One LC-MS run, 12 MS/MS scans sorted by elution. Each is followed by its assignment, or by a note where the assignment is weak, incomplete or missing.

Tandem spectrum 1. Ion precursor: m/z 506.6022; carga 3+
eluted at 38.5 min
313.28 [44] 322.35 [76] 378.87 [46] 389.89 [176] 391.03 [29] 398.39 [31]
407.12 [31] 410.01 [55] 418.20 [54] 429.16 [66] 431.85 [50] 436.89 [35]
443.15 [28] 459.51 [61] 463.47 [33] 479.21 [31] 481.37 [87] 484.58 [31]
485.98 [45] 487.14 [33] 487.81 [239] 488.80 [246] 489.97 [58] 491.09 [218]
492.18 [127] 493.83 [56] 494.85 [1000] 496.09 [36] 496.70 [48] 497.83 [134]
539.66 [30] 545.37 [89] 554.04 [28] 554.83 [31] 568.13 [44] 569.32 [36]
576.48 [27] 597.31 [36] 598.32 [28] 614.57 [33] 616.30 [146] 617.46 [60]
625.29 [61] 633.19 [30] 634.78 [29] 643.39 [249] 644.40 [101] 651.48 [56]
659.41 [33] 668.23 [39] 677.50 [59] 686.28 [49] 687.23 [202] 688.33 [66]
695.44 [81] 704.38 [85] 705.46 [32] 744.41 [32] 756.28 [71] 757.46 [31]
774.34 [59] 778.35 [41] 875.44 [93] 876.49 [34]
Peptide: RTESAAASTPKSPSK (prob. 0.95)
Annotation: y(4) at 418.20; b(5) at 545.37; b(6) at 616.30; b(6) 13C at 617.46; y(6) at 643.39; y(6) 13C at 644.40; b(7) at 687.23; b(7) 13C at 688.33; y(7) at 744.41; b(8) at 774.34; b(9) at 875.44; b(9) 13C at 876.49

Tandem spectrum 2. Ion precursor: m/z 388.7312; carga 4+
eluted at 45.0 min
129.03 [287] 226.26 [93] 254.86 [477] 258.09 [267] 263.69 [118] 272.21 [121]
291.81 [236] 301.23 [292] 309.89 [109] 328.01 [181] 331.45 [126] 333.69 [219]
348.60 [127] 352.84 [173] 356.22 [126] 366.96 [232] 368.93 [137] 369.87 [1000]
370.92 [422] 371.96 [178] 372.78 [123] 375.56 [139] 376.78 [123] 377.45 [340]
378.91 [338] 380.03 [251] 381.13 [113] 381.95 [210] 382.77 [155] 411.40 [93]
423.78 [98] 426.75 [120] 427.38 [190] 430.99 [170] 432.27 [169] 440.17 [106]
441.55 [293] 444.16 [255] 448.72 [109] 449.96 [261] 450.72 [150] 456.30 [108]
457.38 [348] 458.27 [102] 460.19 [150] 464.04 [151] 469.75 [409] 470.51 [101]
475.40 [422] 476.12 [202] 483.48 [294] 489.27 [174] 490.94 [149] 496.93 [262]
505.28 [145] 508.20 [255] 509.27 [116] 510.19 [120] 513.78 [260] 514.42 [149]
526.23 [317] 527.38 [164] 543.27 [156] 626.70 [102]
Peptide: EIALVKVVWGGPAGR (prob. 0.65)
Annotation: b(7)^2+ at 377.45; b(8)^2+ at 426.75; y(9)^2+ at 449.96; y(5) at 457.38; y(5) 13C at 458.27; y(10)^2+ at 513.78; b(5) at 526.23

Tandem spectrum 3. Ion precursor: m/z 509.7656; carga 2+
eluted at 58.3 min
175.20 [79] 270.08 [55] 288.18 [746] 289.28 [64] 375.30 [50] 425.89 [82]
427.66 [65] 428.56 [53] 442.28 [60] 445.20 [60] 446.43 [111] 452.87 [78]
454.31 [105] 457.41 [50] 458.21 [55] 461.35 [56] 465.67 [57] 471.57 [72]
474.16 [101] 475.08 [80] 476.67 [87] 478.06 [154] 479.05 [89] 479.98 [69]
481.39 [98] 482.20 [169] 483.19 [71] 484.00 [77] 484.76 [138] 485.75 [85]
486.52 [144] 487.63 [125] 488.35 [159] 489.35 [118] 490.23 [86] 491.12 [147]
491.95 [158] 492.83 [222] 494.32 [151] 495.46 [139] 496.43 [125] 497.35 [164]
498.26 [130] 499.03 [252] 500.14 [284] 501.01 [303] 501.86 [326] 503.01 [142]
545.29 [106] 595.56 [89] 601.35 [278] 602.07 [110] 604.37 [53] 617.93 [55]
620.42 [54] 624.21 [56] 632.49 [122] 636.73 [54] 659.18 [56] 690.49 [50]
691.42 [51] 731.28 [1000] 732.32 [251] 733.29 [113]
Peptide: unassigned

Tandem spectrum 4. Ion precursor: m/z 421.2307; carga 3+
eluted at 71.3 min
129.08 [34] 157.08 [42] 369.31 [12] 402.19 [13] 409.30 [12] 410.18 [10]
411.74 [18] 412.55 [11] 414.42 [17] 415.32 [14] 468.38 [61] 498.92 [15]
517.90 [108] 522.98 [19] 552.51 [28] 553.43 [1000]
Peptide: no peptide assigned

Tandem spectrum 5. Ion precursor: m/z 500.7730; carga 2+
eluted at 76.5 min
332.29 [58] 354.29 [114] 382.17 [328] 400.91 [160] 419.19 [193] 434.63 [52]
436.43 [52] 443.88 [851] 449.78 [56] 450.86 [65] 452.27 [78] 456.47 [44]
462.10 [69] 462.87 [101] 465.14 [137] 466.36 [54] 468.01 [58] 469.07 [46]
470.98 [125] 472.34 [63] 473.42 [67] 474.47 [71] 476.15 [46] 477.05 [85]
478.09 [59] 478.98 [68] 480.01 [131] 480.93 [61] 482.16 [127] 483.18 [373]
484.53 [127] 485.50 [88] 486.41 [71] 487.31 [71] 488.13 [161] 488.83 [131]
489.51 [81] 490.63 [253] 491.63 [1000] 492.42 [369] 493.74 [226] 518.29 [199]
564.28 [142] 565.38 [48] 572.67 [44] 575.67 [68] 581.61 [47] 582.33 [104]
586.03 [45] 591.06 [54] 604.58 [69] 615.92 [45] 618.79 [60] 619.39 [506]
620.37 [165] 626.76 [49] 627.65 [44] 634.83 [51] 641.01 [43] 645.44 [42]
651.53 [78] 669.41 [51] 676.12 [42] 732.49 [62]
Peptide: GGPGLTVSQGK (prob. 0.90)
Annotation: b(5) at 382.17; y(4) at 419.19; y(9)^2+ at 443.88; b(6)-H2O at 465.14; b(6) at 483.18; precursor-H2O^2+ at 491.63; y(5) at 518.29; b(7)-H2O at 564.28; b(7)-H2O 13C at 565.38; b(7) at 582.33; y(6) at 619.39; y(6) 13C at 620.37; b(8) at 669.41; y(7) at 732.49

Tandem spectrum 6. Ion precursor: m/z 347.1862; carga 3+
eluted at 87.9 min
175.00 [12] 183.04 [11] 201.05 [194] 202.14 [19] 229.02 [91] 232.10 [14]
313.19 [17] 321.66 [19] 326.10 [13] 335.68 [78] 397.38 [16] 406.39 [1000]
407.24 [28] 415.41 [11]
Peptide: DIDAHLVKE (prob. 0.60)
Annotation: a(2) at 201.05; b(2) at 229.02; y(7)^2+ at 406.39

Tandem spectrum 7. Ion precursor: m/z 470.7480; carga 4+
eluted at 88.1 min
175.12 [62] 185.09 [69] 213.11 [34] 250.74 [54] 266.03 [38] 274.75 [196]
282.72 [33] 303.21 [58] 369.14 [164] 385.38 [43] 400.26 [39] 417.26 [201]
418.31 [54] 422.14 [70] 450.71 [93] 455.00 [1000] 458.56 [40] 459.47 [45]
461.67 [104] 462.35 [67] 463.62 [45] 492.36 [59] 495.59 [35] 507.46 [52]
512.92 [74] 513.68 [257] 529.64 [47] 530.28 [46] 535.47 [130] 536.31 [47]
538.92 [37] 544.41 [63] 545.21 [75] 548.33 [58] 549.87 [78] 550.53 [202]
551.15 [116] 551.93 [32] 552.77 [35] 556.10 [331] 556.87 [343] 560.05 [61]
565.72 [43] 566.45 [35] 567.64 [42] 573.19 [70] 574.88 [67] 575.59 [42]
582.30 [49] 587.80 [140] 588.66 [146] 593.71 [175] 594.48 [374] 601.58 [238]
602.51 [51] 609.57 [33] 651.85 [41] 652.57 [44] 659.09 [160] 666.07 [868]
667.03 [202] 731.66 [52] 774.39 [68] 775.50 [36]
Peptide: no confident match

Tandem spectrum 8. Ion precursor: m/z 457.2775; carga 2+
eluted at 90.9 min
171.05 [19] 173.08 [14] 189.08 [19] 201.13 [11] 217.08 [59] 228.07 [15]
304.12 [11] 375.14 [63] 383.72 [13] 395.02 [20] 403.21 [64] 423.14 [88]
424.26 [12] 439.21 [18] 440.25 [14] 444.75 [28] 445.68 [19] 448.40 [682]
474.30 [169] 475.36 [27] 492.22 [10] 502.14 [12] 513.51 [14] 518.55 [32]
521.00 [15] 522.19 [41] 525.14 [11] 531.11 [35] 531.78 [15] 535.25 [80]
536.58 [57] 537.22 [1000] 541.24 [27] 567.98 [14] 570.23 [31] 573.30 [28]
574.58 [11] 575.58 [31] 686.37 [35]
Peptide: QVLVVARE (prob. 0.95)
Annotation: y(3) at 375.14; b(4)-NH3 at 423.14; b(4)-NH3 13C at 424.26; precursor-H2O^2+ at 448.40; y(4) at 474.30; y(4) 13C at 475.36; b(5)-NH3 at 522.19; y(5) at 573.30; y(6) at 686.37

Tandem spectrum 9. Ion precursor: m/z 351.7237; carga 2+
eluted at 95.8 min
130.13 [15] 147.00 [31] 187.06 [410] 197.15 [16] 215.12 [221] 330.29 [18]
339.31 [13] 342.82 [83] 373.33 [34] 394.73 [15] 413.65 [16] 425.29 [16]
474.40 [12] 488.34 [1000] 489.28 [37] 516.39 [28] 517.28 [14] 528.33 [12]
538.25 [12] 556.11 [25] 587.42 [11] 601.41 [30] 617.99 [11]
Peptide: not identified

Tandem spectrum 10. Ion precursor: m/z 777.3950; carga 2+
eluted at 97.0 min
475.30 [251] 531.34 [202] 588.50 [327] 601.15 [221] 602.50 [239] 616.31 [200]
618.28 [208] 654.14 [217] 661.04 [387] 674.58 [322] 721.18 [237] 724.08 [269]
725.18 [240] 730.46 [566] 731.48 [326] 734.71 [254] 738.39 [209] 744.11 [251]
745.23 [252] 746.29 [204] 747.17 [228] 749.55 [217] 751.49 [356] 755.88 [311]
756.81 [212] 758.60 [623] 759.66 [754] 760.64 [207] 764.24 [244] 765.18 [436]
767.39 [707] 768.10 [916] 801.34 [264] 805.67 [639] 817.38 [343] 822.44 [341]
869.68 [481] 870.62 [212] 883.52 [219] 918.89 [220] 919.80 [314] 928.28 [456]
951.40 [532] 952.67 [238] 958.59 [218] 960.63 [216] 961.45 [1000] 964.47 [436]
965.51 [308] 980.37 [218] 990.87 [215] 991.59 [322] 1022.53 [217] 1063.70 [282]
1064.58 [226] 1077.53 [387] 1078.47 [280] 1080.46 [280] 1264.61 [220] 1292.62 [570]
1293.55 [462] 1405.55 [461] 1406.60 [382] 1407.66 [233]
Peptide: VFVQEGIYDQVEK (prob. 0.50)
Annotation: y(5) at 618.28; precursor-H2O^2+ at 768.10; y(8) at 951.40; y(9) at 1080.46

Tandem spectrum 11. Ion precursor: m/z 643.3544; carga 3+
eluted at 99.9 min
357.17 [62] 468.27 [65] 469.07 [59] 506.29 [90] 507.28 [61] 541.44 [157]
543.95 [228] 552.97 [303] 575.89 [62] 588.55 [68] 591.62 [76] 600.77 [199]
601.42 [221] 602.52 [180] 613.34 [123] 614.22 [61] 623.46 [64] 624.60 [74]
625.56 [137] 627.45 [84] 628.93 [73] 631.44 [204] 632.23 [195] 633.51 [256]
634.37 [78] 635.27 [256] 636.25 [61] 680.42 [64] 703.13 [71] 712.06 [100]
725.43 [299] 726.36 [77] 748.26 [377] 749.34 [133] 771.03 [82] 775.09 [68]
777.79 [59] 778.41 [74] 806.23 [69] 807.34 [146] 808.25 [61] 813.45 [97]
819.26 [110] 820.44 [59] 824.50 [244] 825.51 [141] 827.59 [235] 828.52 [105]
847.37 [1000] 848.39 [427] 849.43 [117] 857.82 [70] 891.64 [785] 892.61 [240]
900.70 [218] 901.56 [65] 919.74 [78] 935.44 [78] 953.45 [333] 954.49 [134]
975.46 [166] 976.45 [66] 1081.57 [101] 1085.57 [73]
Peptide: no reliable match

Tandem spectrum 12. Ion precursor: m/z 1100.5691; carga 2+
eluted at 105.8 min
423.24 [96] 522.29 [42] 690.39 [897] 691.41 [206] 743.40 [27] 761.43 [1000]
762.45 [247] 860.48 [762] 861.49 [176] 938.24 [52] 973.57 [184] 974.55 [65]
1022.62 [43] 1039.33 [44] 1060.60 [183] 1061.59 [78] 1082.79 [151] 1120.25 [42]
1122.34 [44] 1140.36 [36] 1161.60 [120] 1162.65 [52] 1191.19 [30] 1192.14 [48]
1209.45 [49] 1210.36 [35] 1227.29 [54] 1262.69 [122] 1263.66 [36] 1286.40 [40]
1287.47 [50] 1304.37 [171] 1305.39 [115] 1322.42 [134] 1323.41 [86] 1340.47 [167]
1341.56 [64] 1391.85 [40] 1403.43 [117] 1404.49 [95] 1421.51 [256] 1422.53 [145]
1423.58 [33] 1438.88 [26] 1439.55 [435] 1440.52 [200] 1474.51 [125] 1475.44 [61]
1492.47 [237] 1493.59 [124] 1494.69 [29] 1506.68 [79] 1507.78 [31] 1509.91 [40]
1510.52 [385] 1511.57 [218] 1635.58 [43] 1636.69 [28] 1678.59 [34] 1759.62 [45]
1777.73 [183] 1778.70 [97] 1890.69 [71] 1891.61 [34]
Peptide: not identified

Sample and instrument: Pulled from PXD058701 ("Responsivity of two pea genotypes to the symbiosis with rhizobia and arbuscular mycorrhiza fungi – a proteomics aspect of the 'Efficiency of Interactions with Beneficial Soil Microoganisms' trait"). The biological source of the sample is Lathyrus oleraceus. Conditions of this sample: strain: k-8274 (cv. Vendevil, highly responsive); material: root; treatment: Rhizobium leguminosarum bv. viciae RCAM 1026 + arbuscular mycorrhizal fungi; time: 4 weeks growth; medium: non-sterile soil. The digestion used trypsin. Mass spectrometer: LTQ Orbitrap. Fragmentation method: CID. Fragment masses are of low resolution, good to about 0.5 m/z.